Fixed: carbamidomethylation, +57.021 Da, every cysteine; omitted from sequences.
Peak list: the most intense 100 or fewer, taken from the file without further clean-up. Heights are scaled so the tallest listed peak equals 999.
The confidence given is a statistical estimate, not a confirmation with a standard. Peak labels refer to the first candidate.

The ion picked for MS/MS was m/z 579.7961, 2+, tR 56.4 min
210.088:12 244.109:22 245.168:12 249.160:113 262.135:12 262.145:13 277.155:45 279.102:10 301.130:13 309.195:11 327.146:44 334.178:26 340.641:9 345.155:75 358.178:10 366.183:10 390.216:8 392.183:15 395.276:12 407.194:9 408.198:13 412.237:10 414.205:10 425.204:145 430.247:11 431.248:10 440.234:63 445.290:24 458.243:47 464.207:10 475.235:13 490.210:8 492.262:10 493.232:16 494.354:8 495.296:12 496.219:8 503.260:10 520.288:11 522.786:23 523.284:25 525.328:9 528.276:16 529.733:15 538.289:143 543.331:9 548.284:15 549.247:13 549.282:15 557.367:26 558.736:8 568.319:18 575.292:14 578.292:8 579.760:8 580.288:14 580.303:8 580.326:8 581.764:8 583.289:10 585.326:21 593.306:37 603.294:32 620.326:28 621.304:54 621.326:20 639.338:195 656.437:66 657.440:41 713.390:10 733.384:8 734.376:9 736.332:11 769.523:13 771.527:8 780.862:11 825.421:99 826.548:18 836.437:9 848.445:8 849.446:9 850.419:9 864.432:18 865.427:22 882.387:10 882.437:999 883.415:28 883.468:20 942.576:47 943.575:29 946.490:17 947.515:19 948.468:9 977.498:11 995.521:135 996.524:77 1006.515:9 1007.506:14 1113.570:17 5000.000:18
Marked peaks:
y3 +YDK 425.204
y4 +L 538.289
y5 +T 639.338
y6 +W 825.421
y7 +G 882.437
y8 +I 995.521
b2 +YI 277.155
b3 +G 334.178
b5 +WT 621.304
y3-H2O 407.194
y7-H2O 864.432
b5-H2O 603.294
a2 249.160
a5 593.306
int. GW 244.109
int. GWT-H2O 327.146
int. GWT 345.155
int. LYD 392.183
int. IGWT 458.243
int. TLYD 493.232
y8 iso1 996.524
Proposed sequence: YIGWTLYDK
Match probability: 0.99
Elemental formula: C57H79N11O15 | Calculated mass: 1157.5757 Da | Explained intensity: 66% | Bond coverage: 6 of 8 | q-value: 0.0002 | Precursor neutral mass: 1157.578 Da

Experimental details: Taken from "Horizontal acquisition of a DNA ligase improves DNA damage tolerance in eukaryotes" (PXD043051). organism=Adineta vaga. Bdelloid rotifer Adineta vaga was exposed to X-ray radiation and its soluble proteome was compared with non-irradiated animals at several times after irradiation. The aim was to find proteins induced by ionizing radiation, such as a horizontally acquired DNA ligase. Digested with trypsin. The peptides were measured on timsTOF Pro.